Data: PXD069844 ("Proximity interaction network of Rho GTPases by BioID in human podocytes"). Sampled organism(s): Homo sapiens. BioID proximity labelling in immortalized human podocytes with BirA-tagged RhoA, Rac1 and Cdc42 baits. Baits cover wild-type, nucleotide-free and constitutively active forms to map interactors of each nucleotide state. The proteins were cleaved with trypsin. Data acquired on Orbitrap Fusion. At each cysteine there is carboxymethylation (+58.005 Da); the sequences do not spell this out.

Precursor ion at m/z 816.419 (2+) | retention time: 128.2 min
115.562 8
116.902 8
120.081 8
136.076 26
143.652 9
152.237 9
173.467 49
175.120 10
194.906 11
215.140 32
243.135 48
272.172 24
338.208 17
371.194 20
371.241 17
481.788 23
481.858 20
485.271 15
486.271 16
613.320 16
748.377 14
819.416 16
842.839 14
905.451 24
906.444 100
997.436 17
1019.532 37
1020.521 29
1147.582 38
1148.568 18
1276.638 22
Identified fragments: y1 +R 175.120; y2 +P 272.172; y3 +V 371.241; y4 +N(deam) 486.271; y6 +FD 748.377; y7 +A 819.416; y8 +S 906.444; y9 +I 1019.532; y10 +Q 1147.582; y11 +E 1276.638; b2 +EL 243.135; b4 +LE 485.271; b5 +Q 613.320; b3-H2O 338.208; a2 215.140; internal-LEQ 371.194; imm. F 120.081
Plausible peptides:
- ELLEQISAFDN(deam)VPR, confident
PTMs: deamidation on N11 | Theoretical neutral mass: 1630.8203 Da | Share of listed intensity explained: 63% | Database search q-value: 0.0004 | Species: Homo sapiens